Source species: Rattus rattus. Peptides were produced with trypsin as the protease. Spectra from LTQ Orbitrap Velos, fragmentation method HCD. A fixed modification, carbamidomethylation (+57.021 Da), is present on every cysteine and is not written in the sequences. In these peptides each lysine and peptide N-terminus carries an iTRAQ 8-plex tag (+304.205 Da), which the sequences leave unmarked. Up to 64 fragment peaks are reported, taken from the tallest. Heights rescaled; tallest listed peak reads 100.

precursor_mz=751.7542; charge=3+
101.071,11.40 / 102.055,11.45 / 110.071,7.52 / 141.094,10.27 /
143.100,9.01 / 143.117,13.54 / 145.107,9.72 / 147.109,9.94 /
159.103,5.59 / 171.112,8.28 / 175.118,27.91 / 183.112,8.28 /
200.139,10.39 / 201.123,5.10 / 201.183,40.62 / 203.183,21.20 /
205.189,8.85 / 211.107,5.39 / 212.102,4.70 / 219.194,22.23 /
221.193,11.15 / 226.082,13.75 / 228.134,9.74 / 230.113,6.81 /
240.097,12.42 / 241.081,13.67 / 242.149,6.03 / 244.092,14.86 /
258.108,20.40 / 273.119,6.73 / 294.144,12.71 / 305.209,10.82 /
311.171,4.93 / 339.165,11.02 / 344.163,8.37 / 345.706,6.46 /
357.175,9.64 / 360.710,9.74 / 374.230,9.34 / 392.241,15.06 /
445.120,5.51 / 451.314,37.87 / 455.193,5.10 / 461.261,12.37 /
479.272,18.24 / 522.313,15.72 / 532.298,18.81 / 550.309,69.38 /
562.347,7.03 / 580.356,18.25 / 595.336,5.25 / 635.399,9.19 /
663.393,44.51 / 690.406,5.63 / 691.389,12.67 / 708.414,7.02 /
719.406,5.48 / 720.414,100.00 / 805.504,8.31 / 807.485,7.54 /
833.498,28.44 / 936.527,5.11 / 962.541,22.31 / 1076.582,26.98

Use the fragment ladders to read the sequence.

Precursor neutral mass is 2252.241 Da (m/z 751.7542, charge state 3+).

Here is the y series, read from the C-terminus and starting from water plus a proton (19.018):
y1 451.314: +432.296 = K(+304.21)
y2 580.356: +129.042 = E
y3 708.414: +128.058 = Q
y4 807.485: +99.071 = V
y5 936.527: +129.042 = E
From the final y ion to the full peptide (MH+): 1316.72 = an unassigned stretch

b series, N-terminal residue first, counted from a proton (1.007):
b1 392.241: +391.234 = S with the terminal +304.21
b2 479.272: +87.031 = S
b3 550.309: +71.037 = A
b4 663.393: +113.084 = L/I
b5 720.414: +57.021 = G
b6 833.498: +113.084 = L/I
b7 962.541: +129.043 = E
b8 1076.582: +114.041 = N

Between the cleavages of b 1076.582 and y 936.527, by the precursor mass: 241.15 = a gap that fits L/I + Q (order open)

The steps fix SSALGLEN[gap 241.15]EVQEK, where a mass stands for residues that they leave open. Leu and Ile weigh the same, so both are written L.

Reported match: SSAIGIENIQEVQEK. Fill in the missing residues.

Gap 241.15 -> IQ (241.143)
Whole peptide: calculated 2252.247 Da, measured 2252.241.

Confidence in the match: confident
Fragment annotation:
  720.41 b5
  550.31 b3
  663.39 b4
  451.31 y1
  833.50 b6
  1076.58 b8
  962.54 b7
  258.11 QE internal
  532.30 b3-H2O
  580.36 y2
  479.27 b2
  522.31 a3
  392.24 b1
  244.09 EN internal
  226.08 EN-H2O internal
  143.12 IG-CO internal
  691.39 y3-NH3
  240.10 QE-H2O internal
  461.26 b2-H2O
  102.06 immonium E
  101.07 immonium Q
  339.17 IEN-H2O internal
  305.21 tag ion
  200.14 NI-CO internal
  228.13 NI internal
  357.18 IEN internal
  635.40 a4
  805.50 a6
  171.11 IG internal
  807.49 y4
  562.35 y2-H2O
  708.41 y3
  230.11 QE-CO internal
  345.71 y3-H2O^2
  242.15 IQ internal
  690.41 y3-H2O
  936.53 y5